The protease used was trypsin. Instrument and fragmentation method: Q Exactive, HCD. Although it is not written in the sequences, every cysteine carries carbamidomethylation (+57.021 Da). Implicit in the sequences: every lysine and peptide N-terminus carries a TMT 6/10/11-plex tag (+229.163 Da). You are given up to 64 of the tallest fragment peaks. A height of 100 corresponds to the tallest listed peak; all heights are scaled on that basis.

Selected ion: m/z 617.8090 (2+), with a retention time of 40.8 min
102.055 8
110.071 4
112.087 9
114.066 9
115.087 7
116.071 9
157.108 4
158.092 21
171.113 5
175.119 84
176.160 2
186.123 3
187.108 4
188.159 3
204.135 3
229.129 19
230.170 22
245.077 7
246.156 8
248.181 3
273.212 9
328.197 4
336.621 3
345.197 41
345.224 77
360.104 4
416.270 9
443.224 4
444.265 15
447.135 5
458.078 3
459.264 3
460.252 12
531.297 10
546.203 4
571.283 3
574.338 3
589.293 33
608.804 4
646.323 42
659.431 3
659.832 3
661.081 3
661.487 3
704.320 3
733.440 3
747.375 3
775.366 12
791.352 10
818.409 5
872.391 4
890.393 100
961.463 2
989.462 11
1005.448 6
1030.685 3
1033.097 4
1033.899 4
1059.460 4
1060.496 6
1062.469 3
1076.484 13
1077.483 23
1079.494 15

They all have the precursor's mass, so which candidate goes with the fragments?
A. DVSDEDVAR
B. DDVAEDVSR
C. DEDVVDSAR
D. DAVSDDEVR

A

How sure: secure, 99%
Peak labels:
ion	m/z
Imm-E	102.055
Imm-R-NH3	112.087
y1-H2O	157.108
y1-NH3	158.092
int VA	171.113
y1	175.119
int VS	187.108
y2-NH3	229.129
intact tag	230.170
int DE	245.077
y2	246.156
y3-NH3	328.197
b1	345.197
y3	345.224
int DED	360.104
a2	416.270
y4-NH3	443.224
b2	444.265
int SDED	447.135
y4	460.252
b3	531.297
y5-H2O	571.283
y5	589.293
p-H2O²⁺	608.804
b4	646.323
y6	704.320
a5	747.375
b5	775.366
y7	791.352
b6-H2O	872.391
b6	890.393
a7	961.463
b7	989.462
b8	1060.496